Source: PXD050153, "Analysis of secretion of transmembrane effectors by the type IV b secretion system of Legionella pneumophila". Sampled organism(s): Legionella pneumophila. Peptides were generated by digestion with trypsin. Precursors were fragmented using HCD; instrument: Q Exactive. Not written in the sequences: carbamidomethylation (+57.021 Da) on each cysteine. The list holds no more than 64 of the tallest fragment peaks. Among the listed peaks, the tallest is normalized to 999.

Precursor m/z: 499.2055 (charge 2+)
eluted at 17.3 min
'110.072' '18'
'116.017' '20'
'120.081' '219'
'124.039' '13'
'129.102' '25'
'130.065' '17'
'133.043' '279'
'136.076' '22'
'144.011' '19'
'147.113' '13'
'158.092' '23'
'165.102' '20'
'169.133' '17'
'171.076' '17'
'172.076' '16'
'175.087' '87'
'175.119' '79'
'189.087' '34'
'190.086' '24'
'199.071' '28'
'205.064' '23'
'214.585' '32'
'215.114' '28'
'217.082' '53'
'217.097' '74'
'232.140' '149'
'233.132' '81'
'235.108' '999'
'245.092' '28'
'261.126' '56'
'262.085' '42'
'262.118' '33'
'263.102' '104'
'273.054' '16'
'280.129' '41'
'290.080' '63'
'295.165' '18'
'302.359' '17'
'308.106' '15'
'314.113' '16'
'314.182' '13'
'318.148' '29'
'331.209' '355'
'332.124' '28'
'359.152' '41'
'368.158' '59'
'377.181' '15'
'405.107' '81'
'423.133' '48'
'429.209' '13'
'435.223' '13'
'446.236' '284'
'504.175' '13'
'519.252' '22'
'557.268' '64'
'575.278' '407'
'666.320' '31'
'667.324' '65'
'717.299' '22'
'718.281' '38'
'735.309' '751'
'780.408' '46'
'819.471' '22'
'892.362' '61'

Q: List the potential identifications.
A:
1. DFCEDVGR (confidence 99%)

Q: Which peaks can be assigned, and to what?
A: 120.081 (F immonium), 133.043 (C(cam) immonium), 158.092 (y(1)-NH3), 175.119 (y(1)), 215.114 (y(2)-NH3), 232.140 (y(2)), 235.108 (a(2)), 245.092 (b(2)-H2O), 262.085 (int(CE-CO)), 263.102 (b(2)), 290.080 (int(CE)), 308.106 (int(FC)), 314.182 (y(3)-NH3), 331.209 (y(3)), 359.152 (y(6)-H2O 2+), 368.158 (y(6) 2+), 405.107 (int(CED)), 423.133 (b(3)), 429.209 (y(4)-NH3), 446.236 (y(4)), 504.175 (int(CEDV)), 557.268 (y(5)-H2O), 575.278 (y(5)), 717.299 (y(6)-H2O), 718.281 (y(6)-NH3), 735.309 (y(6))

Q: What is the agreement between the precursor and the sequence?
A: Calculation gives m/z 499.2058, hence an error of -0.6 ppm.